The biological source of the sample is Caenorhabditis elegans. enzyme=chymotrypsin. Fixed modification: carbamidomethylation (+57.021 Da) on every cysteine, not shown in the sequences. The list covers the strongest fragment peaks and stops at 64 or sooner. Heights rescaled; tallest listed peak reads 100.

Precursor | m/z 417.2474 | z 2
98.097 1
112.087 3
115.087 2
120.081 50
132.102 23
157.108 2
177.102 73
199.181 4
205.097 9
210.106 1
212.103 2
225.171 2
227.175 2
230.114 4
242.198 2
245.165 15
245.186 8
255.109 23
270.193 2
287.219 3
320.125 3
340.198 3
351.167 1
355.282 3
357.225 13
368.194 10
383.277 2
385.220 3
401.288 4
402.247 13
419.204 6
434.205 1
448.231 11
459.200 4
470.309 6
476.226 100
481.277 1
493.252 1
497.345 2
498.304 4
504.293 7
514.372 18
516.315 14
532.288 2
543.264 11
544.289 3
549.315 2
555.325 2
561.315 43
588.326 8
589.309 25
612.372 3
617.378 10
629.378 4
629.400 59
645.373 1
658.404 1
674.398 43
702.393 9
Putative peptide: GFDRILL, probability 99%
Molecular formula: C39H64N10O10
Calculated monoisotopic mass: 832.4807 Da
Mass error: -0.5 ppm
Cleavages seen: 5 of 6
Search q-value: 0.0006
Protein: 26S rRNA (cytosine-C(5))-methyltransferase nsun-1 (nsun-1, Q9TYV5)
Precursor neutral mass: 832.480 Da
Order not fixed by the main ion series: G1-F2
Peak assignments:
y1	132.102
y2	245.186
y4	514.372
y5	629.400
b2	205.097
b3	320.125
b4	476.226
b5	589.309
b6	702.393
y2-H2O	227.175
y4-NH3	497.345
y5-NH3	612.372
b4-NH3	459.200
a2	177.102
a4	448.231
a5	561.315
a6	674.398
RI-CO internal	242.198
RI internal	270.193
RIL internal	383.277
DRI internal	385.220
FDR internal	419.204
DRIL internal	498.304
FDRI internal	532.288
imm(R-NH3)	112.087
imm(F)	120.081